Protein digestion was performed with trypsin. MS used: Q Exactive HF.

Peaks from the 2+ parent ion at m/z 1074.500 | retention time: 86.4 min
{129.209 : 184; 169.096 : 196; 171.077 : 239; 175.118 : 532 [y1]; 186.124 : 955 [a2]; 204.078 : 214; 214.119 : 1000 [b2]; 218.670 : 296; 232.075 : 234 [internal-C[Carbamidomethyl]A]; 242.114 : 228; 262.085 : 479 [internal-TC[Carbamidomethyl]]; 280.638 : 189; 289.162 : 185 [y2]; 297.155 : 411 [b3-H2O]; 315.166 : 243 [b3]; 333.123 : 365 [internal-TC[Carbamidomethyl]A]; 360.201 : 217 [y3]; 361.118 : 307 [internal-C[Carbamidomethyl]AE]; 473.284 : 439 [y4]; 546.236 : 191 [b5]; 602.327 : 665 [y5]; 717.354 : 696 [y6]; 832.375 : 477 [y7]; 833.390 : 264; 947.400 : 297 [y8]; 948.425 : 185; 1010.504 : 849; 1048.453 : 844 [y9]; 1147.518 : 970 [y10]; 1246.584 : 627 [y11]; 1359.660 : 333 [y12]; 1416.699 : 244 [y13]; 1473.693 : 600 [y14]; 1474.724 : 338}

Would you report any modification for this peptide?
Yep: carbamidomethylation on C4.

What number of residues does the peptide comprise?
Peptide length = 20 residues.

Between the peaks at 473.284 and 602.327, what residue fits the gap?
Gap: 129.043 | Match: glutamate (E) | Residue mass: 129.043

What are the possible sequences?
NVTC[Carbamidomethyl]AEGGLVVTDDDELANR
ID confidence: very high, 99%

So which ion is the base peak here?
Peak at m/z 214.119, assigned b2: the first 2 residues (NV), charge 1+.

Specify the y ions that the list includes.
y1, y2, y3, y4, y5, y6, y7, y8, y9, y10, y11, y12, y13 and y14.

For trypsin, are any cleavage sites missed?
None.

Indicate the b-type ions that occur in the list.
b2, b3 and b5.